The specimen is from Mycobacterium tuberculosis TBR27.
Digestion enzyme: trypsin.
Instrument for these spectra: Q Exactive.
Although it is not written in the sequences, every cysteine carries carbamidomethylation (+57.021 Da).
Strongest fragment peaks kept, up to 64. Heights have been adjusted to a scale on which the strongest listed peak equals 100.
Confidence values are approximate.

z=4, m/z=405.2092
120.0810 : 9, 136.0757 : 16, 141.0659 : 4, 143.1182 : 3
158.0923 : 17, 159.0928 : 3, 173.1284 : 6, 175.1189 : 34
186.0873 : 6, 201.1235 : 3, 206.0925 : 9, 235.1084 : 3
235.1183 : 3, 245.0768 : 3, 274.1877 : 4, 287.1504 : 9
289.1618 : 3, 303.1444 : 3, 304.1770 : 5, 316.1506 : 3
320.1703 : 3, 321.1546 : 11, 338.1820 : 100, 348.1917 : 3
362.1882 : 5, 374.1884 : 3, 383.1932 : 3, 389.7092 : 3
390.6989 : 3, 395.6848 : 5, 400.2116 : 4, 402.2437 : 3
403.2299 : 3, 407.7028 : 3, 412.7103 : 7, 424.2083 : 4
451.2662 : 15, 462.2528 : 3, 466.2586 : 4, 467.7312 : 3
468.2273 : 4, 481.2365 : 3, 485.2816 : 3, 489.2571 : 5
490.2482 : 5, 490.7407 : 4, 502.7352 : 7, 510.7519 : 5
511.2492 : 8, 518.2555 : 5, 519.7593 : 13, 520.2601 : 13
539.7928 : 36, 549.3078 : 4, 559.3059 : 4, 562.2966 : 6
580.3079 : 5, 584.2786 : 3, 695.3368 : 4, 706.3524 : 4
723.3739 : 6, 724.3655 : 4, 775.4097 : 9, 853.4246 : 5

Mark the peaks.
175.1189 is y1, 338.1820 is y2, 451.2662 is y3, 580.3079 is y4, 695.3368 is y5, 186.0873 is b2, 489.2571 is b4, 723.3739 is b6, 362.1882 is b6²⁺, 412.7103 is b7²⁺, 519.7593 is b9²⁺, 584.2786 is b10²⁺, 320.1703 is y2-H2O, 321.1546 is y2-NH3, 562.2966 is y4-H2O, 510.7519 is b9-H2O²⁺, 511.2492 is b9-NH3²⁺, 158.0923 is a2, 173.1284 is int TV-CO, 201.1235 is int TV, 235.1183 is int PH, 245.0768 is int DE, 304.1770 is int FR, 316.1506 is int TVD, 120.0810 is imm F, 136.0757 is imm Y, 159.0928 is a2 13C, 520.2601 is b9²⁺ 13C, 724.3655 is b6 13C

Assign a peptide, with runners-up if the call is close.
NAFRPHTVDELYR
Conf.: near certain

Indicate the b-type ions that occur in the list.
b2, b4, b6, b7, b9 and b10.

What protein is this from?
1,4-dihydroxy-2-naphthoyl-CoA synthase (menB, P9WNP5), residues 59 to 71.

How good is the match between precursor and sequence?
The calculated m/z comes out at 405.2088, for an error of +1.1 ppm.